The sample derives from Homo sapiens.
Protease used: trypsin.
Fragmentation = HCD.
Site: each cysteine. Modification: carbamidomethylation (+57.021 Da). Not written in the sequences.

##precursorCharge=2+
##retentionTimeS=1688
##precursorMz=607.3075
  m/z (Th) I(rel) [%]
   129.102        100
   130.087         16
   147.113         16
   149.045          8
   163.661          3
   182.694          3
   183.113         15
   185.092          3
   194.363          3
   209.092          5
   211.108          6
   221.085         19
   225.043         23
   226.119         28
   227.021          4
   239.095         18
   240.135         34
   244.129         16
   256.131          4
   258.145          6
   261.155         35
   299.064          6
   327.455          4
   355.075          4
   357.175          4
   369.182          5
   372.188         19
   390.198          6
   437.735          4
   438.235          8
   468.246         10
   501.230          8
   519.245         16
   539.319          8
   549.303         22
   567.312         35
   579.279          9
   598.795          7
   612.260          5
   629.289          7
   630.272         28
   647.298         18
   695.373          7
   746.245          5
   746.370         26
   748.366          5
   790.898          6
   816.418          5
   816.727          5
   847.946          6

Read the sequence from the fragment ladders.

Converting the precursor at m/z 607.3075 (2+) to neutral mass gives 1212.600 Da.

In the y series, reading runs from the C-terminus and begins at water plus a proton (19.018):
y1 147.113: +128.095 = K
y2 261.155: +114.042 = N
y3 390.198: +129.043 = E
y4 519.245: +129.047 = E
y5 647.298: +128.053 = Q
y6 746.370: +99.072 = V
Taking the last y ion from MH+ leaves 467.24 = a gap, left open

b series, read from the N-terminus, starting from a proton (1.007):
b(n) 211.108: +210.101 = a gap, left open
b(n) 468.246: +257.138 = tentatively E + K, or R + T, order unknown
b(n) 567.312: +99.066 = V
b(n) 695.373: +128.061 = Q

Together the steps give <gap 210.101><gap 257.138>VQEENK, with each open stretch written as its mass.

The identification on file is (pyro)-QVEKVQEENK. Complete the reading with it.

The gap of 210.101 is (pyro)-QV, calculated 210.100.
The gap of 257.138 is EK, calculated 257.138.
Whole peptide: calculated 1212.599 Da, measured 1212.600.

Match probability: 99%
Peaks accounted for:
y1-H2O 129.102
y1-NH3 130.087
y1 147.113
a2 183.113
b2 211.108
internal EK-H2O 240.135
y2-NH3 244.129
internal EK 258.145
y2 261.155
internal VQE 357.175
y3-H2O 372.188
y3 390.198
y7++ 437.735
b4 468.246
y4-H2O 501.230
y4 519.245
a5 539.319
b5-H2O 549.303
b5 567.312
precursor-NH3++ 598.795
y5-H2O 629.289
y5-NH3 630.272
y5 647.298
b6 695.373
y6 746.370